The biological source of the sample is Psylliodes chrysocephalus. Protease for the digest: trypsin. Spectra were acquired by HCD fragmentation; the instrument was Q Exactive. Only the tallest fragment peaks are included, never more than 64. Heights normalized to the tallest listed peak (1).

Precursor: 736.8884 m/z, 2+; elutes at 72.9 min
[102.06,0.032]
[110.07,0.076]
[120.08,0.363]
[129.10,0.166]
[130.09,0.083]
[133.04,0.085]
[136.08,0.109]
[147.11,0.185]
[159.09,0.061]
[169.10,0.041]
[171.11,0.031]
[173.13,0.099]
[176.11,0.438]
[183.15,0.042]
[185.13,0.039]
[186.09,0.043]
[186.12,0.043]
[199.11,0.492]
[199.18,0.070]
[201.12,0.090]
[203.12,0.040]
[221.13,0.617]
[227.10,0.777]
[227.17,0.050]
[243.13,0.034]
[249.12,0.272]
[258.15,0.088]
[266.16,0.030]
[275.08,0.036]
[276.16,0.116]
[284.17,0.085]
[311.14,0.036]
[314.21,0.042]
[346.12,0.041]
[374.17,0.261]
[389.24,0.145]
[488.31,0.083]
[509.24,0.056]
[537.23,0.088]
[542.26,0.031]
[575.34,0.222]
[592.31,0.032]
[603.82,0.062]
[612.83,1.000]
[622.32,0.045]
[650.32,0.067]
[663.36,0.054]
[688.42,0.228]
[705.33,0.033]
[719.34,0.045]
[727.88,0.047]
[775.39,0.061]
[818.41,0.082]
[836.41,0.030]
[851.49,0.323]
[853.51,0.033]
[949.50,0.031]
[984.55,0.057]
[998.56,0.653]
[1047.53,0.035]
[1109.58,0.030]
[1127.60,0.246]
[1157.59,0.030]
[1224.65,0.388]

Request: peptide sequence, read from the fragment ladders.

The precursor has m/z 736.8884 and charge 2+, which gives a neutral mass of 1471.762 Da.

With water plus a proton (19.018) as the starting point, the y ladder from the C-terminus reads:
y1 147.11: +128.09 = K
y2 276.16: +129.05 = E
y3 389.24: +113.08 = L/I
y4 488.31: +99.07 = V
y5 575.34: +87.03 = S
y6 688.42: +113.08 = L/I
y7 851.49: +163.07 = Y
y8 998.56: +147.07 = F
y9 1127.60: +129.04 = E
y10 1224.65: +97.05 = P
Interval from the last y ion to the full peptide (MH+): 248.12 = a gap that could be F + T

The steps fix {248.12}PEFYLSVLEK, where a mass stands for residues that they leave open. Leu and Ile weigh the same, so both are written L.

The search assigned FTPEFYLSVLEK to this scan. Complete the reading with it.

248.12: FT, 248.116 by calculation
Calculated mass 1471.760 Da; observed 1471.762 Da.

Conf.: 0.99
Fragment ions:
102.06	immonium E
120.08	immonium F
129.10	y1-H2O
130.09	y1-NH3
136.08	immonium Y
147.11	y1
171.11	TP-CO internal
173.13	LS-CO internal
199.11	TP internal
201.12	LS internal
221.13	a2
227.10	PE internal
243.13	LE internal
249.12	b2
258.15	y2-H2O
276.16	y2
311.14	FY internal
374.17	PEF internal
389.24	y3
488.31	y4
537.23	PEFY internal
575.34	y5
603.82	y10-H2O++
612.83	y10++
650.32	PEFYL internal
663.36	y11++
688.42	y6
727.88	prec-H2O++
851.49	y7
998.56	y8
1109.58	y9-H2O
1127.60	y9
1224.65	y10